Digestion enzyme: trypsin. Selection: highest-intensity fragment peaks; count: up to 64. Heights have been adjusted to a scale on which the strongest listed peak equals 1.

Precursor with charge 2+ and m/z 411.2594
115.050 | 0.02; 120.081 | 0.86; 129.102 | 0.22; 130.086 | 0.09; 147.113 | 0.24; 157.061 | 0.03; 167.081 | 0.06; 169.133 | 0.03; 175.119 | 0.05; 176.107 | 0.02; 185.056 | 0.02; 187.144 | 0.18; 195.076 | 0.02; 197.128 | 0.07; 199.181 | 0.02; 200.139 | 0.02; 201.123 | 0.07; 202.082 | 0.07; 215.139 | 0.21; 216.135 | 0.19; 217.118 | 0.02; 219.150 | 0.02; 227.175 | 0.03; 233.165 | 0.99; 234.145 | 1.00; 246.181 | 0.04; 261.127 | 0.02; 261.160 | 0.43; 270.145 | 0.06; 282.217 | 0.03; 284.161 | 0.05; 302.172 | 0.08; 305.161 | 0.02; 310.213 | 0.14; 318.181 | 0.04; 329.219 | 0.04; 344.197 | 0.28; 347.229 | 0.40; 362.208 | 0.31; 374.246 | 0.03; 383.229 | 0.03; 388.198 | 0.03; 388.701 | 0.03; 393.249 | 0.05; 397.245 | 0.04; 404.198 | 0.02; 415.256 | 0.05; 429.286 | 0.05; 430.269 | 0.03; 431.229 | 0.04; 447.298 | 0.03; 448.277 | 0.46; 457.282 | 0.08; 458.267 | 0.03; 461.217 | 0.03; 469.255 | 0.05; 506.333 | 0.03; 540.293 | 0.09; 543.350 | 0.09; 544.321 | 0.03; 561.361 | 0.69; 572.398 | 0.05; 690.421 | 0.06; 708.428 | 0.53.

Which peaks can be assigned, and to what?
147.11 y1 +K | 234.15 y2 +S | 347.23 y3 +I | 448.28 y4 +T | 561.36 y5 +L | 708.43 y6 +F | 261.16 b2 +IF | 374.25 b3 +L | 129.10 y1-H2O | 130.09 y1-NH3 | 216.14 y2-H2O | 217.12 y2-NH3 | 329.22 y3-H2O | 430.27 y4-H2O | 543.35 y5-H2O | 690.42 y6-H2O | 457.28 b4-H2O | 233.17 a2 | 187.14 int. LT-CO | 197.13 int. LT-H2O | 201.12 int. IS | 215.14 int. LT | 284.16 int. TIS-H2O | 302.17 int. TIS | 344.20 int. FLT-H2O | 362.21 int. FLT | 415.26 int. LTIS | 120.08 imm F

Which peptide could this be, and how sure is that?
IFLTISK
Assignment confidence: near certain